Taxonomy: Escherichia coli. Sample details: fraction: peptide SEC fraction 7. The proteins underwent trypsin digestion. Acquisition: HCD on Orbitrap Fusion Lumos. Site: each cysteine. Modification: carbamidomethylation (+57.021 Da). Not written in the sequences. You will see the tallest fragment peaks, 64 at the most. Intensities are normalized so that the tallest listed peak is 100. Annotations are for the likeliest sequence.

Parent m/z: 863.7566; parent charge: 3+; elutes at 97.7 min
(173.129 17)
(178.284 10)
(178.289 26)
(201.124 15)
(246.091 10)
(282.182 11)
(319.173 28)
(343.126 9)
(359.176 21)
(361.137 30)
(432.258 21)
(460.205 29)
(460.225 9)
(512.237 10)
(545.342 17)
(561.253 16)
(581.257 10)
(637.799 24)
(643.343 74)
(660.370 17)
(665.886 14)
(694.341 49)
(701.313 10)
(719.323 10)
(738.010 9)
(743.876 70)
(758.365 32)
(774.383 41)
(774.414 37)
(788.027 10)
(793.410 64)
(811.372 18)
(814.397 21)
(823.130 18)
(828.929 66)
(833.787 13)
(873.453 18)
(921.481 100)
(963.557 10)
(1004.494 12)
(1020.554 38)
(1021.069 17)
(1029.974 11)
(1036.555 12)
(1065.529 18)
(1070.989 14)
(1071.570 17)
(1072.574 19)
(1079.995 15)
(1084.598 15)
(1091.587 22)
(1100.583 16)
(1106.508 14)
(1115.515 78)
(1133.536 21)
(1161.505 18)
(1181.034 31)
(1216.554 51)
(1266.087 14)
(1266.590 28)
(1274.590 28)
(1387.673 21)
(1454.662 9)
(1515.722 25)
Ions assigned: 246.091 is b2+, 359.176 is b3+, 460.225 is b4+, 1161.505 is b12+, 1274.590 is b13+, 1387.673 is b14+
Peptide call: NMITGAAQMDGAILVVAATDGPM(ox)PQT (low)